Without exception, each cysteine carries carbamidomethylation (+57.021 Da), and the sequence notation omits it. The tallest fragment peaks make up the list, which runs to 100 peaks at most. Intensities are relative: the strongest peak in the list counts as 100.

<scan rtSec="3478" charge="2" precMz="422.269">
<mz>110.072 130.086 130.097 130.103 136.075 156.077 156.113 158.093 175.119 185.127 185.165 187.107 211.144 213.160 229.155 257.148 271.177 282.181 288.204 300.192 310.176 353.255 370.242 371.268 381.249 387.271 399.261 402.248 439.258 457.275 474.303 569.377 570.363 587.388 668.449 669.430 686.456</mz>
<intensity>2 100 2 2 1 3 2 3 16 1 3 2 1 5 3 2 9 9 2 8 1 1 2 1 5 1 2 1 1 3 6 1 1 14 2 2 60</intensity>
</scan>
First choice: [Dimethyl]-TIDVIVR
Conf.: 0.75
Runners-up: [Dimethyl]-TIDVVIR, probability 0.05
Two adjacent residues could be the other way round.
Assignments, taking the likeliest candidate: y1+ (175.119), y3+ (387.271), b1+ (130.086), b6+ (669.430), y1-NH3+ (158.093), y3-NH3+ (370.242), b4-H2O+ (439.258), VI-CO internal (185.165), VI internal (213.160)

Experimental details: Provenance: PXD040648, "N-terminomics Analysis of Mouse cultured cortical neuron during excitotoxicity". Species sampled: Mus musculus. The sample: strain: C57BL/6; material: primary cortical neurons (embryonic, 7 days in vitro); medium: neurobasal medium with B27; extract: N-terminal peptide enrichment (TAILS); fraction: fraction 1. The digest was prepared with trypsin. Mass spectrometer: LTQ Orbitrap. Fragmentation method: HCD.